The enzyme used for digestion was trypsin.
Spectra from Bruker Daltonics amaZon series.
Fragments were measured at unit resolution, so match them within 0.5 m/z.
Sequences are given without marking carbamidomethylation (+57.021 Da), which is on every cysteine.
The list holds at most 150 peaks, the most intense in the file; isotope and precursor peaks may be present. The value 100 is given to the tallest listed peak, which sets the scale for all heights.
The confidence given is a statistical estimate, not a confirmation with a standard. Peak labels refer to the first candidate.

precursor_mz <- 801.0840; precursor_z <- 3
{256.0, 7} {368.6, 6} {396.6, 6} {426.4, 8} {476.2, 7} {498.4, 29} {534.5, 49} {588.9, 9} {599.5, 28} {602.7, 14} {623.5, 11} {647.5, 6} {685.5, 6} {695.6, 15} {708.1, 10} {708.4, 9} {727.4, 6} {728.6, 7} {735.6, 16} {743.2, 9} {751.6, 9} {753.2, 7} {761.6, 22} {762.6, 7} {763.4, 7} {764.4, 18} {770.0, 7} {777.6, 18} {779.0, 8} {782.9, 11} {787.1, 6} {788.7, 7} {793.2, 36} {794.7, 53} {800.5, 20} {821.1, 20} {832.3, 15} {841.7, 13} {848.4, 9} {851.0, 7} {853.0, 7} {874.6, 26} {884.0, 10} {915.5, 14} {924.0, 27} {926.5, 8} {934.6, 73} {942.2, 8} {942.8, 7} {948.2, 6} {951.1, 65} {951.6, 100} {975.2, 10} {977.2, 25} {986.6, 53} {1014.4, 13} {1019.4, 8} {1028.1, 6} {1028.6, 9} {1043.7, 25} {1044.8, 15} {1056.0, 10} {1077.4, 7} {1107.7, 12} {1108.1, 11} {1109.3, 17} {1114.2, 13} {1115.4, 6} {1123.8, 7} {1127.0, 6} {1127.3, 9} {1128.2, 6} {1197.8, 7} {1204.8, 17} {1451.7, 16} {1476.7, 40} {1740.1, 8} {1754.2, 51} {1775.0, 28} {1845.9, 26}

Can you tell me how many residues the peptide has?
Residue count: 20.

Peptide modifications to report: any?
No, none.

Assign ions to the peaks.
ion	m/z
y4	534.5
y5	647.5
y6	761.6
y7	874.6
y10	1197.8
y10^2	599.5
y13^2	777.6
y14^2	841.7
b7	848.4
b10	1204.8
b12^2	708.1
b13^2	764.4
b14^2	821.1
b16^2	934.6
b19^2	1114.2
y17-18^2	1014.4
y6 13C	762.6

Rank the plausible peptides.
VKEYAEQENIPILLNIPFDR [0.99]

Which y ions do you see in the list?
y4, y5, y6, y7, y10, y13 and y14.

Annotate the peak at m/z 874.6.
The identity of the m/z 874.6 peak is y7: the last 7 residues (LNIPFDR), charge 1+.